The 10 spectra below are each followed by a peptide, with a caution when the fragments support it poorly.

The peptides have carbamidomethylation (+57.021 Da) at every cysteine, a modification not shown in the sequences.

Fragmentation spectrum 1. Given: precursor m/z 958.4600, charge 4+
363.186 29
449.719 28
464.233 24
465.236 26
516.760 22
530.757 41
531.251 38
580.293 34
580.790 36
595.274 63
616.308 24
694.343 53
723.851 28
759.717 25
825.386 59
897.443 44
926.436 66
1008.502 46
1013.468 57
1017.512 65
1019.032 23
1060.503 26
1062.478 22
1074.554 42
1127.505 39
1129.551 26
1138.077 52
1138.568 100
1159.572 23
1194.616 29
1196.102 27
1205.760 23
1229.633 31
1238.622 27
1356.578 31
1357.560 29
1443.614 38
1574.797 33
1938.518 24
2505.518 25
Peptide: HRLNSTGMYVAN(deam)TKPGGFTIEISNNNSTMVMTGMR (unlikely) or HRLNSTGMYVANTKPGGFTIEISNN(deam)NSTMVMTGMR (unlikely) or HRLNSTGMYVANTKPGGFTIEISN(deam)NNSTMVMTGMR (unlikely)
The site of the modification is ambiguous.
Precursor neutral mass: 3829.811 Da
Peak annotations for the first candidate:
363.186 29 y3+
449.719 28 none
464.233 24 y4+
465.236 26 none
516.760 22 none
530.757 41 b9++
531.251 38 none
580.293 34 b10++
580.790 36 b10++ isotope
595.274 63 y5+
616.308 24 none
694.343 53 y6+
723.851 28 b13++
759.717 25 none
825.386 59 y7+
897.443 44 b8+
926.436 66 y8+
1008.502 46 b19-H2O++
1013.468 57 y9+
1017.512 65 b19++
1019.032 23 none
1060.503 26 b9+
1062.478 22 none
1074.554 42 none
1127.505 39 y10+
1129.551 26 b21-H2O++
1138.077 52 none
1138.568 100 b21++
1159.572 23 b10+
1194.616 29 none
1196.102 27 none
1205.760 23 none
1229.633 31 b23-H2O++
1238.622 27 b23++
1356.578 31 none
1357.560 29 none
1443.614 38 none
1574.797 33 b14+
1938.518 24 none
2505.518 25 none

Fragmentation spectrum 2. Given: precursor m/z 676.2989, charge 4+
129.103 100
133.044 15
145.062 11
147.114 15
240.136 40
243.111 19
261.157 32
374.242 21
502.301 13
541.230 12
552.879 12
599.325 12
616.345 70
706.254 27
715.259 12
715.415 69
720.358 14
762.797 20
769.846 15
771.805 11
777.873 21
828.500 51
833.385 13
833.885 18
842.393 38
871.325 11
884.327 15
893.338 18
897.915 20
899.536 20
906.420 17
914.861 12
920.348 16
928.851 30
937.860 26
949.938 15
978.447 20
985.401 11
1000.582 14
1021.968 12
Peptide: EKDGETSGSQEDQLCTALVNQLNK, carrying a calcium ion in place of two protons (+37.947 Da) at an undetermined site (probable)
Precursor neutral mass: 2701.166 Da
Peak annotations:
129.103 100 y1-H2O+
133.044 15 immonium C(cam)
145.062 11 internal SG
147.114 15 y1+
240.136 40 b2-H2O+
243.111 19 internal NQ
261.157 32 y2+
374.242 21 y3+
502.301 13 y4+
541.230 12 b5-H2O+
552.879 12 none
599.325 12 none
616.345 70 y5+
706.254 27 b13-H2O++
715.259 12 b13++
715.415 69 y6+
720.358 14 none
762.797 20 b14-H2O++
769.846 15 none
771.805 11 b14++
777.873 21 y13++
828.500 51 y7+
833.385 13 y14-H2O++
833.885 18 y14-NH3++
842.393 38 y14++
871.325 11 none
884.327 15 none
893.338 18 b16-H2O++
897.915 20 y15-NH3++
899.536 20 y8+
906.420 17 y15++
914.861 12 none
920.348 16 none
928.851 30 b17-H2O++
937.860 26 b17++
949.938 15 y16++
978.447 20 y17++
985.401 11 b18-H2O++
1000.582 14 y9+
1021.968 12 y18++

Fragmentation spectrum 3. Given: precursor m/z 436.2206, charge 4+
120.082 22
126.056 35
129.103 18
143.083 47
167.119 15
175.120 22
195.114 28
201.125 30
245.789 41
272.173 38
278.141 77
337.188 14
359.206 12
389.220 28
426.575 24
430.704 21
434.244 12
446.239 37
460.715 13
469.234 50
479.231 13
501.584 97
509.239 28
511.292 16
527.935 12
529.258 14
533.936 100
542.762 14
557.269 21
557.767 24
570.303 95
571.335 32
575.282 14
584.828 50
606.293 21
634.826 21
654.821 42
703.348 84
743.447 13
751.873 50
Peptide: AAPPPPPPPPPLESSPR with a calcium ion in place of two protons (+37.947 Da) (unlocalised) (probable)
Precursor neutral mass: 1740.853 Da
Peak annotations:
120.082 22 none
126.056 35 none
129.103 18 none
143.083 47 b2+
167.119 15 none
175.120 22 y1+
195.114 28 none
201.125 30 none
245.789 41 none
272.173 38 y2+
278.141 77 none
337.188 14 b4+
359.206 12 y3+
389.220 28 internal PPPP
426.575 24 none
430.704 21 none
434.244 12 b5+
446.239 37 y4+
460.715 13 y8++
469.234 50 none
479.231 13 none
501.584 97 none
509.239 28 y9++
511.292 16 none
527.935 12 none
529.258 14 none
533.936 100 none
542.762 14 none
557.269 21 none
557.767 24 y10++
570.303 95 none
571.335 32 none
575.282 14 none
584.828 50 none
606.293 21 y11++
634.826 21 none
654.821 42 y12++
703.348 84 y13++
743.447 13 none
751.873 50 y14++

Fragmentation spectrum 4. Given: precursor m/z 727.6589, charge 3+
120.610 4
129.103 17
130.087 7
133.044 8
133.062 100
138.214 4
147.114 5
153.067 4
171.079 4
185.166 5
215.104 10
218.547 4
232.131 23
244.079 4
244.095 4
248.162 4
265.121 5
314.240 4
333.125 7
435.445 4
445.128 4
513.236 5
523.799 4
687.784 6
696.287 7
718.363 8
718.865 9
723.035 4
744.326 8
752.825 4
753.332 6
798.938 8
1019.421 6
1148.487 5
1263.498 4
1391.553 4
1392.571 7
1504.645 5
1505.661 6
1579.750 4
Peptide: EKDGETSGSQEDQLCTALVN (probable)
Theoretical neutral mass: 2179.9539 Da | Precursor neutral mass: 2179.955 Da
Peak annotations:
120.610 4 none
129.103 17 none
130.087 7 none
133.044 8 immonium C(cam)
133.062 100 y1+
138.214 4 none
147.114 5 none
153.067 4 none
171.079 4 none
185.166 5 none
215.104 10 y2-NH3+
218.547 4 none
232.131 23 y2+
244.079 4 none
244.095 4 internal DQ
248.162 4 none
265.121 5 none
314.240 4 none
333.125 7 internal CTA
435.445 4 none
445.128 4 none
513.236 5 none
523.799 4 none
687.784 6 none
696.287 7 b13++
718.363 8 none
718.865 9 none
723.035 4 none
744.326 8 none
752.825 4 b14++
753.332 6 b14++ isotope
798.938 8 none
1019.421 6 b10+
1148.487 5 b11+
1263.498 4 b12+
1391.553 4 b13+
1392.571 7 none
1504.645 5 b14+
1505.661 6 b14+ isotope
1579.750 4 none

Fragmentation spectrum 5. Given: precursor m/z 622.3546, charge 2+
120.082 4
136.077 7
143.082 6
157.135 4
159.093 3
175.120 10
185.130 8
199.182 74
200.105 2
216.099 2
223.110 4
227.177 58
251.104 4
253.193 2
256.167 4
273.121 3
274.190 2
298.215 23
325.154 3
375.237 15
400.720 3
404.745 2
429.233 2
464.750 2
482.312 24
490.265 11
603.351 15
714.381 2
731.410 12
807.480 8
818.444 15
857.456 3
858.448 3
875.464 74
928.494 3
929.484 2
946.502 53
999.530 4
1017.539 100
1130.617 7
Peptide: LLAAGSQLDTVR (confident)
Theoretical neutral mass: 1242.6932 Da | Precursor neutral mass: 1242.695 Da
Peak annotations:
120.082 4 none
136.077 7 none
143.082 6 internal AA
157.135 4 internal LA-CO
159.093 3 none
175.120 10 y1+
185.130 8 internal LA
199.182 74 a2+
200.105 2 internal AAG
216.099 2 internal SQ
223.110 4 none
227.177 58 b2+
251.104 4 none
253.193 2 none
256.167 4 internal LAA
273.121 3 internal GSQ
274.190 2 y2+
298.215 23 b3+
325.154 3 none
375.237 15 y3+
400.720 3 y7-H2O++
404.745 2 none
429.233 2 y8-H2O++
464.750 2 y9-H2O++
482.312 24 none
490.265 11 y4+
603.351 15 y5+
714.381 2 y6-NH3+
731.410 12 y6+
807.480 8 none
818.444 15 y7+
857.456 3 y8-H2O+
858.448 3 none
875.464 74 y8+
928.494 3 y9-H2O+
929.484 2 y9-NH3+
946.502 53 y9+
999.530 4 y10-H2O+
1017.539 100 y10+
1130.617 7 y11+

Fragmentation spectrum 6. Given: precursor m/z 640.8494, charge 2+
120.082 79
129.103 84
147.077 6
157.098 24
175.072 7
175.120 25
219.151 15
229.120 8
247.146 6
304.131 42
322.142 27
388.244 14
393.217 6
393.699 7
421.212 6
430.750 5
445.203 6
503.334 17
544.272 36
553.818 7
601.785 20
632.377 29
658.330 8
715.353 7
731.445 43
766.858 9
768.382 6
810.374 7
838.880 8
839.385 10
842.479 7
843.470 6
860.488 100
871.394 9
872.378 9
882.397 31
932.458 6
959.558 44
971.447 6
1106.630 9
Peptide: SSFVEVESIKR (probable)
Theoretical neutral mass: 1279.6772 Da | Precursor neutral mass: 1279.684 Da
Peak annotations:
120.082 79 immonium F
129.103 84 none
147.077 6 a2+
157.098 24 none
175.072 7 b2+
175.120 25 y1+
219.151 15 internal FV-CO
229.120 8 internal VE
247.146 6 internal FV
304.131 42 b3-H2O+
322.142 27 b3+
388.244 14 none
393.217 6 a4+
393.699 7 none
421.212 6 b4+
430.750 5 y7++
445.203 6 none
503.334 17 y4+
544.272 36 none
553.818 7 y9++
601.785 20 none
632.377 29 y5+
658.330 8 none
715.353 7 none
731.445 43 y6+
766.858 9 none
768.382 6 none
810.374 7 none
838.880 8 none
839.385 10 none
842.479 7 y7-H2O+
843.470 6 y7-NH3+
860.488 100 y7+
871.394 9 none
872.378 9 none
882.397 31 none
932.458 6 none
959.558 44 y8+
971.447 6 none
1106.630 9 y9+

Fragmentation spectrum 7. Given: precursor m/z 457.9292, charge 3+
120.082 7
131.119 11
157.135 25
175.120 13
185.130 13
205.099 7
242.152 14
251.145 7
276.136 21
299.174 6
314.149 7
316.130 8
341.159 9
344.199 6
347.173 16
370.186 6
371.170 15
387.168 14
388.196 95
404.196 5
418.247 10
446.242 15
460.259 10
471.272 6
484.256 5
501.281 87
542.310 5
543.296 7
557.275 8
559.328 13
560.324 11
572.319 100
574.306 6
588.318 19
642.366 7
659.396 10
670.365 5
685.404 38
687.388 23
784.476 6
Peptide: LQGFAAVLAIGS(-h2o)SR (possible) or LQGFAAVLAIGSS(-h2o)R (possible)
The site of the modification is ambiguous.
Precursor neutral mass: 1370.766 Da
Peak annotations for the first candidate:
120.082 7 immonium F
131.119 11 none
157.135 25 internal LA-CO
175.120 13 y1+
185.130 13 internal LA
205.099 7 internal GF
242.152 14 b2+
251.145 7 y5++
276.136 21 internal GFA
299.174 6 b3+
314.149 7 y3-NH3+
316.130 8 none
341.159 9 none
344.199 6 none
347.173 16 internal GFAA
370.186 6 y4-H2O+
371.170 15 y4-NH3+
387.168 14 none
388.196 95 y4+
404.196 5 internal QGFA
418.247 10 a4+
446.242 15 b4+
460.259 10 none
471.272 6 none
484.256 5 y5-NH3+
501.281 87 y5+
542.310 5 none
543.296 7 none
557.275 8 none
559.328 13 none
560.324 11 a6+
572.319 100 y6+
574.306 6 none
588.318 19 b6+
642.366 7 none
659.396 10 a7+
670.365 5 b7-NH3+
685.404 38 y7+
687.388 23 b7+
784.476 6 y8+

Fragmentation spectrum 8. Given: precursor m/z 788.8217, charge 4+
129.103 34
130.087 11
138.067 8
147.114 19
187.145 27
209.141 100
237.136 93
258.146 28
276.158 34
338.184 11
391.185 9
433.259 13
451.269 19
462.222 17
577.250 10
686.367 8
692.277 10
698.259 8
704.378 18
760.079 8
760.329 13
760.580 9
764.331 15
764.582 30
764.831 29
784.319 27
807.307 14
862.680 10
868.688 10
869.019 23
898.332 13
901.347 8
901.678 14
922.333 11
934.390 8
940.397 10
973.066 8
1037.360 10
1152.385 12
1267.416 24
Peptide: HVTLPSS(ph)PRSNTPMGDKDDDDDDDADEK (likely) or HVTLPS(ph)SPRSNTPMGDKDDDDDDDADEK (unlikely) or HVTLPSSPRSNT(ph)PMGDKDDDDDDDADEK (unlikely) or HVTLPSSPRS(ph)NTPMGDKDDDDDDDADEK (unlikely)
The site of the modification is ambiguous.
Precursor neutral mass: 3151.258 Da
Peak annotations for the first candidate:
129.103 34 y1-H2O+
130.087 11 y1-NH3+
138.067 8 none
147.114 19 y1+
187.145 27 none
209.141 100 a2+
237.136 93 b2+
258.146 28 y2-H2O+
276.158 34 y2+
338.184 11 b3+
391.185 9 y3+
433.259 13 b4-H2O+
451.269 19 b4+
462.222 17 y4+
577.250 10 y5+
686.367 8 none
692.277 10 y6+
698.259 8 y12++
704.378 18 b7-H3PO4+
760.079 8 none
760.329 13 none
760.580 9 none
764.331 15 p-H3PO4++++
764.582 30 p-H3PO4++++ isotope
764.831 29 p-H3PO4++++ 2nd isotope
784.319 27 y21+++
807.307 14 y7+
862.680 10 none
868.688 10 none
869.019 23 none
898.332 13 y16++
901.347 8 y24+++
901.678 14 y24+++ isotope
922.333 11 y8+
934.390 8 none
940.397 10 none
973.066 8 none
1037.360 10 y9+
1152.385 12 y10+
1267.416 24 y11+

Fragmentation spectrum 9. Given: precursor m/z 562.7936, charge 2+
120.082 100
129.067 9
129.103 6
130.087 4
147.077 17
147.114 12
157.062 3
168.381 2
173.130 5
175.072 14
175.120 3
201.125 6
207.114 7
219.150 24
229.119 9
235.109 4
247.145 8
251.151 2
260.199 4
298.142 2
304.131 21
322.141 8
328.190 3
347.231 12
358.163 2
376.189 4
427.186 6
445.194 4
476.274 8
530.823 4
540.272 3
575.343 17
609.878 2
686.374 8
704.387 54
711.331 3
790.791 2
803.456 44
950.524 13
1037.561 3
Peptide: SSFVEVESIK (confident)
Theoretical neutral mass: 1123.5761 Da | Precursor neutral mass: 1123.573 Da
Peak annotations:
120.082 100 immonium F
129.067 9 none
129.103 6 y1-H2O+
130.087 4 y1-NH3+
147.077 17 a2+
147.114 12 y1+
157.062 3 b2-H2O+
168.381 2 none
173.130 5 internal SI-CO
175.072 14 b2+
175.120 3 none
201.125 6 internal SI
207.114 7 internal SF-CO
219.150 24 internal FV-CO
229.119 9 internal VE
235.109 4 internal SF
247.145 8 internal FV
251.151 2 none
260.199 4 y2+
298.142 2 none
304.131 21 b3-H2O+
322.141 8 b3+
328.190 3 internal VEV
347.231 12 y3+
358.163 2 internal EVE
376.189 4 internal FVE
427.186 6 none
445.194 4 internal EVES
476.274 8 y4+
530.823 4 none
540.272 3 none
575.343 17 y5+
609.878 2 none
686.374 8 y6-H2O+
704.387 54 y6+
711.331 3 none
790.791 2 none
803.456 44 y7+
950.524 13 y8+
1037.561 3 y9+

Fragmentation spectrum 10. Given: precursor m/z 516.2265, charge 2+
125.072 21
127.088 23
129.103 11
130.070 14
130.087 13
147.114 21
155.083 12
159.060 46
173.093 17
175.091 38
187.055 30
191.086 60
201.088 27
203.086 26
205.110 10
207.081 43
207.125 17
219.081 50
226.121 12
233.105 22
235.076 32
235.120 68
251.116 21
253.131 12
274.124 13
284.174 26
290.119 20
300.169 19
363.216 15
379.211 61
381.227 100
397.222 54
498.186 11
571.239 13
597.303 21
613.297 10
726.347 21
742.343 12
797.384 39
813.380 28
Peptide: M(ox)AAETDPH(ox)K (possible) or M(ox)AAETDP(ox)HK (unlikely)
The site of the modification is ambiguous.
Precursor neutral mass: 1030.438 Da
Peak annotations for the first candidate:
125.072 21 none
127.088 23 none
129.103 11 y1-H2O+
130.070 14 none
130.087 13 y1-NH3+
147.114 21 y1+
155.083 12 b2-CH4SO+
159.060 46 none
173.093 17 none
175.091 38 none
187.055 30 none
191.086 60 a2+
201.088 27 none
203.086 26 none
205.110 10 none
207.081 43 none
207.125 17 none
219.081 50 b2+
226.121 12 b3-CH4SO+
233.105 22 none
235.076 32 none
235.120 68 none
251.116 21 none
253.131 12 none
274.124 13 none
284.174 26 none
290.119 20 b3+
300.169 19 y2+
363.216 15 none
379.211 61 y3-H2O+
381.227 100 none
397.222 54 y3+
498.186 11 none
571.239 13 b6-CH4SO+
597.303 21 none
613.297 10 y5+
726.347 21 none
742.343 12 y6+
797.384 39 none
813.380 28 y7+

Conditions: Peptides were generated by digestion with trypsin. Data were collected with HCD fragmentation on Orbitrap Exploris 480.